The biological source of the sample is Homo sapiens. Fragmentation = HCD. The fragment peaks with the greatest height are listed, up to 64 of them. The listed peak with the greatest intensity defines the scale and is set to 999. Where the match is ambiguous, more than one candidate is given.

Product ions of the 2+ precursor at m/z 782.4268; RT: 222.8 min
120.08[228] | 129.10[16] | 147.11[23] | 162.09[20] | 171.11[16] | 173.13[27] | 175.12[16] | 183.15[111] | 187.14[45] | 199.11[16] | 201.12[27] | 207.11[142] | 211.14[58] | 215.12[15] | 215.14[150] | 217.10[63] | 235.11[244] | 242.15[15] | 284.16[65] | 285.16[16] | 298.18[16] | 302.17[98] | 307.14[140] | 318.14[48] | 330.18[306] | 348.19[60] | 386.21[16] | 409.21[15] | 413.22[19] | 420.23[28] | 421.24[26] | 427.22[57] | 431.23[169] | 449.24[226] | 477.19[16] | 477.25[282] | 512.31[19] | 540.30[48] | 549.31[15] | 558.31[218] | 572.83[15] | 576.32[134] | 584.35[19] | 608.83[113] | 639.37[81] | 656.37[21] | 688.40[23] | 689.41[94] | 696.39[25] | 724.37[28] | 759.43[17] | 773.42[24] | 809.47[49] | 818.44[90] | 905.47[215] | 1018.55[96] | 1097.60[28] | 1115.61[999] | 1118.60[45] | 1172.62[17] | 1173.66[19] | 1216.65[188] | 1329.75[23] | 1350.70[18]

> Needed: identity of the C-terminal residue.
Lysine, symbol K.

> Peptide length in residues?
Its length is 14 residues.

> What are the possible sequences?
FSITPLSELVGLC[Carbamidomethyl]K (confidence 0.99)

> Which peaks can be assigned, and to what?
1115.61 -> y10; 330.18 -> b3-H2O; 477.25 -> y4; 235.11 -> b2; 120.08 -> immonium F; 449.24 -> b4; 558.31 -> y10²⁺; 905.47 -> y8; 1216.65 -> y11; 431.23 -> b4-H2O; 215.14 -> int IT; 207.11 -> a2; 307.14 -> y2; 576.32 -> y5; 608.83 -> y11²⁺; 183.15 -> int PL-CO; 302.17 -> int SIT; 1018.55 -> y9; 689.41 -> y6; 818.44 -> y7; 639.37 -> int PLSELV; 284.16 -> int SIT-H2O; 217.10 -> b2-H2O; 348.19 -> b3; 211.14 -> int PL; 427.22 -> int PLSE; 540.30 -> int PLSEL; 187.14 -> int IT-CO; 420.23 -> y3; 1097.60 -> y10-H2O; 201.12 -> int SI; 173.13 -> int SI-CO; 421.24 -> a4; 773.42 -> precursor-H2O²⁺; 1329.75 -> y12; 147.11 -> y1; 656.37 -> y12-H2O²⁺; 199.11 -> int TP; 171.11 -> int GL; 129.10 -> y1-H2O; 298.18 -> int PLS; 549.31 -> y10-H2O²⁺

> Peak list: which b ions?
b2, b3 and b4.